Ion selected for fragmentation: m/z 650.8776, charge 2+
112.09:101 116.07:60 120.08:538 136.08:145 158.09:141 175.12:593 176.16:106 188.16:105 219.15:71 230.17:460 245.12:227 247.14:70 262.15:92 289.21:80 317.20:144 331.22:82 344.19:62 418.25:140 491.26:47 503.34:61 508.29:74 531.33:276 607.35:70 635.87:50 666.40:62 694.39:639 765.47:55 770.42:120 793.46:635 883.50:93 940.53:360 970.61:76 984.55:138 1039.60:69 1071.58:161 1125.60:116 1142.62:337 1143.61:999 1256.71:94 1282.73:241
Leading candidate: (tmt)-STLYVFVSR (99%)
Theoretical neutral mass: 1299.7390 Da | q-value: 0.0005 | Stretches of unproven order: none
Assignments: 694.39 = b4; 793.46 = b5; 175.12 = y1; 120.08 = Imm-F; 230.17 = whole tag; 940.53 = b6; 531.33 = b3; 245.12 = y2-17; 136.08 = Imm-Y; 317.20 = b1; 158.09 = y1-17; 418.25 = b2; 984.55 = y8; 770.42 = y6; 112.09 = Imm-R-17; 883.50 = y7; 262.15 = y2; 289.21 = a1; 508.29 = y4; 219.15 = int(VF-28); 247.14 = int(VF); 607.35 = y5; 1039.60 = b7; 666.40 = a4; 344.19 = y3-17; 503.34 = a3; 765.47 = a5; 491.26 = y4-17

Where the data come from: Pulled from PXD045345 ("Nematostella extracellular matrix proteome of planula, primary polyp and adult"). The sample derives from Nematostella vectensis. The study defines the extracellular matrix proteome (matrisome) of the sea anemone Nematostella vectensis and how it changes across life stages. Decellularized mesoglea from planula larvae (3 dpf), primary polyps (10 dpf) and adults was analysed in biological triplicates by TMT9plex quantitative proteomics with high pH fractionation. Sample conditions: material: decellularized mesoglea (extracellular matrix). Protein cleavage by trypsin. Mass spectrometer: Q Exactive.